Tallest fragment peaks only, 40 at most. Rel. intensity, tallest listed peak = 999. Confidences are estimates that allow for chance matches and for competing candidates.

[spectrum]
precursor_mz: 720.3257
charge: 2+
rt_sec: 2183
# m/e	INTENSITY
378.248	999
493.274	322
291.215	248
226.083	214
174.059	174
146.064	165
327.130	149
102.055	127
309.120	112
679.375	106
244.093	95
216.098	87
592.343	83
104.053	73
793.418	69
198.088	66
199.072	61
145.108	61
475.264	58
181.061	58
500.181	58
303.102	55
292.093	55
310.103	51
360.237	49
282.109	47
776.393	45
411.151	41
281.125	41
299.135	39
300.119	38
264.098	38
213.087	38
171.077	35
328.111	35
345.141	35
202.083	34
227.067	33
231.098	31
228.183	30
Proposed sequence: [Acetyl]-MENTENSVDSK[iTRAQ4plex]
Match confidence: 0.99
Chemical formula: C54[13C]3H94N15[15N]O25S; Theoretical neutral mass: 1438.6368 Da; Precursor error: +0.1 ppm; Intensity explained: 83%; Cleavages seen: 8 of 10; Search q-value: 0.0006; Protein match: Caspase-3 (CASP3, P42574); Protein's organism: Homo sapiens
What each peak is: 102.055 imm E, 104.053 imm M, 145.108 cleaved tag, 146.064 a1, 174.059 b1, 198.088 int NT-H2O, 202.083 int NS, 213.087 int TE-H2O, 216.098 int NT, 226.083 int EN-H2O, 231.098 int TE, 244.093 int EN, 291.215 y1, 303.102 b2, 327.130 int ENT-H2O, 345.141 int ENT, 360.237 y2-H2O, 378.248 y2, 475.264 y3-H2O, 493.274 y3, 500.181 b4-H2O, 592.343 y4, 679.375 y5, 776.393 y6-NH3, 793.418 y6

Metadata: Taxonomy: Homo sapiens. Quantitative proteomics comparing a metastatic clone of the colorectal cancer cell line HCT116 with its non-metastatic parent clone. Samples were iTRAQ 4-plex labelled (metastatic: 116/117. The protease used was trypsin. The mass spectrometer was LTQ Orbitrap Velos.